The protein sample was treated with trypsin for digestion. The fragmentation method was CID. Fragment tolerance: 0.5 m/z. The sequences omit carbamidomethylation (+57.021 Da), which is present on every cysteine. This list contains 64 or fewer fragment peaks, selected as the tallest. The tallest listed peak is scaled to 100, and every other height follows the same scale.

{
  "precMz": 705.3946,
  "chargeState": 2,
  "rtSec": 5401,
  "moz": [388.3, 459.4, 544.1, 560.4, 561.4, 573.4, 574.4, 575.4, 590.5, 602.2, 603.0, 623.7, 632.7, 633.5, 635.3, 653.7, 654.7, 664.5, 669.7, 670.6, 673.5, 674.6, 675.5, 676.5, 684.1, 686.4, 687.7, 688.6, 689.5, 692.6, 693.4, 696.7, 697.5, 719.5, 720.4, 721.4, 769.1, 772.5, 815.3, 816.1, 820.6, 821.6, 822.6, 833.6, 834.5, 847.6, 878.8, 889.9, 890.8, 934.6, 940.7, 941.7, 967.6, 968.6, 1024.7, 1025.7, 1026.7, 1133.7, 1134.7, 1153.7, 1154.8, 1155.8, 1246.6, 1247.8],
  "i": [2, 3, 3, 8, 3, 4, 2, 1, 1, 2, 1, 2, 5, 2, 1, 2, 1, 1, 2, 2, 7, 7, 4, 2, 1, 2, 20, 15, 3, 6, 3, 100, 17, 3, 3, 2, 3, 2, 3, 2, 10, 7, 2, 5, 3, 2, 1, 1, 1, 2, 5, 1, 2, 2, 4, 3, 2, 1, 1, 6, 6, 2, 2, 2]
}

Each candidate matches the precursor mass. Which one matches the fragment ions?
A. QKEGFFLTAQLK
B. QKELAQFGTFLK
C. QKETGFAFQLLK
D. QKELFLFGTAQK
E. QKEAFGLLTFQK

A, i.e. QKEGFFLTAQLK. The number of matched b and y ions is 11 for A, 4 for B, 6 for C, 3 for D and 3 for E.

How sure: 99%
Assigned peaks: y4 (459.4); y5 (560.4); y5 13C (561.4); b5-NH3 (573.4); b5-NH3 13C (574.4); y6 (673.5); parent-H2O++ (696.7); b6-H2O (719.5); b6-NH3 (720.4); y7 (820.6); b7-NH3 (833.6); b7-NH3 13C (834.5); y9 (1024.7); y9 13C (1025.7); y10 (1153.7)